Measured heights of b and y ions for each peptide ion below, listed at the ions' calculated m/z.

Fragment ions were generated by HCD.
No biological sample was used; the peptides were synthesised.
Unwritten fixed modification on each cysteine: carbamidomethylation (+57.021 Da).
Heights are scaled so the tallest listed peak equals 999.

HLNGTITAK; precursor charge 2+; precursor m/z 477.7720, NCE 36
(147.113, 999) = y1
(218.150, 251) = y2
(251.150, 489) = b2
(319.198, 330) = y3
(523.262, 217) = b5
(636.346, 129) = b6
(704.394, 233) = y7
(817.478, 175) = y8

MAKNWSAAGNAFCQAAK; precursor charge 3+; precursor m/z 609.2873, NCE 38
(147.113, 411) = y1
(203.085, 130) = b2
(218.150, 299) = y2
(289.187, 452) = y3
(331.180, 51) = b3
(359.671, 16) = b6²⁺
(362.676, 61) = y6²⁺
(395.189, 27) = b7²⁺
(417.246, 285) = y4
(445.223, 157) = b4
(551.759, 22) = b11²⁺
(577.276, 999) = y5
(598.280, 45) = y12²⁺
(631.302, 75) = b5
(718.334, 89) = b6
(724.345, 820) = y6
(789.371, 126) = b7
(795.382, 377) = y7
(860.408, 26) = b8
(909.425, 109) = y8
(917.430, 57) = b9
(966.446, 238) = y9
(1031.473, 27) = b10
(1037.483, 94) = y10
(1108.520, 48) = y11

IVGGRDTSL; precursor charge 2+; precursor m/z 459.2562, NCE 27
(132.102, 21) = y1
(213.160, 153) = b2
(219.134, 12) = y2
(270.181, 6) = b3
(353.180, 2) = y7²⁺
(393.709, 6) = b8²⁺
(402.714, 29) = y8²⁺
(591.310, 2) = y5
(598.331, 4) = b6
(648.331, 19) = y6
(699.378, 14) = b7
(705.353, 999) = y7
(786.410, 30) = b8
(804.421, 207) = y8

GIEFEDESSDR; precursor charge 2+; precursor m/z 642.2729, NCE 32
(171.113, 999) = b2
(175.119, 389) = y1
(290.146, 68) = y2
(300.155, 404) = b3
(377.178, 203) = y3
(419.165, 10) = y7²⁺
(447.224, 17) = b4
(464.210, 582) = y4
(492.699, 28) = y8²⁺
(557.220, 10) = y9²⁺
(593.253, 548) = y5
(613.762, 3) = y10²⁺
(708.279, 906) = y6
(837.322, 841) = y7
(984.391, 993) = y8
(1113.433, 539) = y9

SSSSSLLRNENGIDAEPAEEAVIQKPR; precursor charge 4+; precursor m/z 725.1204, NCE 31
(175.071, 245) = b2
(175.119, 32) = y1
(262.103, 29) = b3
(272.172, 159) = y2
(321.208, 23) = y5²⁺
(349.135, 16) = b4
(370.742, 21) = y6²⁺
(400.267, 103) = y3
(406.261, 30) = y7²⁺
(413.235, 81) = y11³⁺
(436.167, 9) = b5
(470.782, 32) = y8²⁺
(528.325, 130) = y4
(535.304, 57) = y9²⁺
(549.251, 14) = b6
(570.822, 34) = y10²⁺
(588.286, 15) = b11²⁺
(616.797, 64) = b12²⁺
(619.349, 999) = y11²⁺
(641.409, 200) = y5
(662.336, 7) = b7
(673.339, 14) = b13²⁺
(683.870, 72) = y12²⁺
(719.388, 114) = y13²⁺
(730.852, 18) = b14²⁺
(740.478, 108) = y6
(746.049, 49) = y20³⁺
(766.371, 10) = b15²⁺
(776.902, 289) = y14²⁺
(783.743, 55) = y21³⁺
(811.515, 126) = y7
(818.437, 25) = b8
(821.438, 36) = y22³⁺
(833.444, 28) = y15²⁺
(850.449, 49) = y23³⁺
(861.955, 38) = y16²⁺
(879.459, 46) = y24³⁺
(908.470, 75) = y25³⁺
(918.976, 19) = y17²⁺
(932.480, 22) = b9
(937.481, 13) = y26³⁺
(940.557, 101) = y8
(983.497, 14) = y18²⁺
(1040.519, 11) = y19²⁺
(1061.522, 22) = b10
(1069.600, 72) = y9
(1140.637, 44) = y10
(1175.565, 14) = b11
(1232.587, 53) = b12
(1237.690, 221) = y11
(1313.651, 11) = b25²⁺
(1366.733, 13) = y12
(1552.797, 10) = y14

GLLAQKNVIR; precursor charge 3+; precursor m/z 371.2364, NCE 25
(144.605, 1) = y2²⁺
(171.113, 205) = b2
(175.119, 91) = y1
(194.139, 5) = y3²⁺
(251.161, 2) = y4²⁺
(284.197, 39) = b3
(288.203, 117) = y2
(306.197, 1) = b6²⁺
(315.208, 60) = y5²⁺
(355.234, 6) = b4
(363.219, 2) = b7²⁺
(379.238, 126) = y6²⁺
(387.271, 74) = y3
(412.753, 1) = b8²⁺
(414.756, 684) = y7²⁺
(471.298, 999) = y8²⁺
(483.293, 3) = b5
(501.314, 196) = y4
(527.840, 4) = y9²⁺
(611.388, 2) = b6
(629.409, 179) = y5
(725.430, 8) = b7
(757.468, 71) = y6
(828.505, 21) = y7

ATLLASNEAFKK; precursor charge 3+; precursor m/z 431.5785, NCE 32
(147.113, 229) = y1
(173.092, 365) = b2
(275.208, 278) = y2
(286.176, 35) = b3
(368.703, 65) = y6²⁺
(399.260, 17) = b4
(412.219, 233) = y7²⁺
(422.276, 280) = y3
(447.738, 368) = y8²⁺
(493.313, 326) = y4
(504.280, 251) = y9²⁺
(560.822, 41) = y10²⁺
(622.356, 194) = y5
(736.399, 282) = y6
(823.431, 721) = y7
(894.468, 999) = y8
(1007.552, 220) = y9

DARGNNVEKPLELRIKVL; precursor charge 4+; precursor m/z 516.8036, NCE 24
(132.102, 255) = y1
(231.170, 73) = y2
(314.644, 56) = b6²⁺
(364.178, 95) = b7²⁺
(371.271, 999) = y6²⁺
(403.608, 57) = y10³⁺
(540.861, 364) = y9²⁺
(604.908, 180) = y10²⁺
(612.015, 337) = b16³⁺
(628.280, 258) = b6
(645.037, 637) = b17³⁺
(662.336, 364) = b12²⁺
(669.429, 402) = y11²⁺
(727.348, 68) = b7
(856.391, 145) = b8